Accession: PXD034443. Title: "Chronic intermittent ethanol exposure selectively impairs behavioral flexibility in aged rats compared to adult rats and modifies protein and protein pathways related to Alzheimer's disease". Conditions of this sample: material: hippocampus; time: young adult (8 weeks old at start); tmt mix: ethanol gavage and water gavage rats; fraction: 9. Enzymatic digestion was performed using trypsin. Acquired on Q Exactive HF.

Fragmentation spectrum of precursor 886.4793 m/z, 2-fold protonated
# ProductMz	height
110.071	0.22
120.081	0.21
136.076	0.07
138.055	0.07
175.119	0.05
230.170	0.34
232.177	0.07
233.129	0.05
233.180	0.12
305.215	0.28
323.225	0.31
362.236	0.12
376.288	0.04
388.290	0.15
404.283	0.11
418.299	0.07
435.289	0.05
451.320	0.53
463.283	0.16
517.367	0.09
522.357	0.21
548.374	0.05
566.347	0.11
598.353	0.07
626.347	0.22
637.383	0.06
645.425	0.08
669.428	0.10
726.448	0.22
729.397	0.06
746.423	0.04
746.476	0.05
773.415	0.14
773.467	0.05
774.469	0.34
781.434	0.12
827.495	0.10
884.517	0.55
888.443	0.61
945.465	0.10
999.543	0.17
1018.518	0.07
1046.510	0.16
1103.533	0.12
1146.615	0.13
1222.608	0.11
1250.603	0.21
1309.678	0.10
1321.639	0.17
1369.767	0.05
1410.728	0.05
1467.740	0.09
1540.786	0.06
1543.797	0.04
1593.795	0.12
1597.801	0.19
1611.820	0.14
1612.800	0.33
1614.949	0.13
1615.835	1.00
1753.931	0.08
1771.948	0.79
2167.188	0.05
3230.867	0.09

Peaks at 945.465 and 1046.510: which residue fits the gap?
Taking the difference yields 101.045, in agreement with threonine (T), residue mass 101.048.

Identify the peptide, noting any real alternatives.
(+304.21)-GTYFDGTGFAK(+304.21)
Chance of being right: 99%
Also possible: nothing close

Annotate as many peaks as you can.
451.320	y1
522.357	y2
669.428	y3
726.448	y4
827.495	y5
884.517	y6
999.543	y7
1146.615	y8
1309.678	y9
1410.728	y10
362.236	b1
463.283	b2
626.347	b3
773.415	b4
888.443	b5
945.465	b6
1046.510	b7
1103.533	b8
1250.603	b9
1321.639	b10
435.289	a2
598.353	a3
1018.518	a7
1222.608	a9
1771.948	parent
120.081	imm. F
136.076	imm. Y
305.215	tag ion

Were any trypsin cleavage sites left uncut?
None present.

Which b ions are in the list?
b1, b2, b3, b4, b5, b6, b7, b8, b9 and b10.

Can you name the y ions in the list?
y1, y2, y3, y4, y5, y6, y7, y8, y9 and y10.